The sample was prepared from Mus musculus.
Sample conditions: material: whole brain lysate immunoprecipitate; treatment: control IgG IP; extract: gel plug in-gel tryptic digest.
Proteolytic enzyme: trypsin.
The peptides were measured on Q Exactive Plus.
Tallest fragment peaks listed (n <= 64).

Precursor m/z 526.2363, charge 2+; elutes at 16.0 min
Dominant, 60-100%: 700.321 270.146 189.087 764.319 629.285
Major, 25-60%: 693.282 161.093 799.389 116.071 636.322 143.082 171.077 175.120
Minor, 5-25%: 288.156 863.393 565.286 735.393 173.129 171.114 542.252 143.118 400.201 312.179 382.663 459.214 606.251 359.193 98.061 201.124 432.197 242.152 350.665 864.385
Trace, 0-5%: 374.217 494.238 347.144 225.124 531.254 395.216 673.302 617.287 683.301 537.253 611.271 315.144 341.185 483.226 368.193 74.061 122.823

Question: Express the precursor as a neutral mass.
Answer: Applying (m/z − 1.00728) × 2 yields 1050.458 Da.

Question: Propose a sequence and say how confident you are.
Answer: STVASM(ox)M(ox)HR - secure

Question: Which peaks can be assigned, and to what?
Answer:
* 700.321 = y6-CH4SO
* 270.146 = b3-H2O
* 189.087 = b2
* 764.319 = y6
* 629.285 = y5-CH4SO
* 693.282 = y5
* 161.093 = a2
* 799.389 = y7-CH4SO
* 171.077 = b2-H2O
* 175.120 = y1
* 288.156 = b3
* 863.393 = y7
* 173.129 = int(TV-CO)
* 171.114 = int(VA)
* 542.252 = y4-CH4SO
* 143.118 = int(VA-CO)
* 400.201 = y7-CH4SO²⁺
* 312.179 = y2
* 382.663 = y6²⁺
* 459.214 = y3
* 606.251 = y4
* 359.193 = b4
* 201.124 = int(TV)
* 432.197 = y7²⁺
* 350.665 = y6-CH4SO²⁺
* 494.238 = prec-CH4SO²⁺
* 347.144 = y5²⁺
* 395.216 = y3-CH4SO
* 315.144 = y5-CH4SO²⁺
* 341.185 = b4-H2O
* 74.061 = imm(T)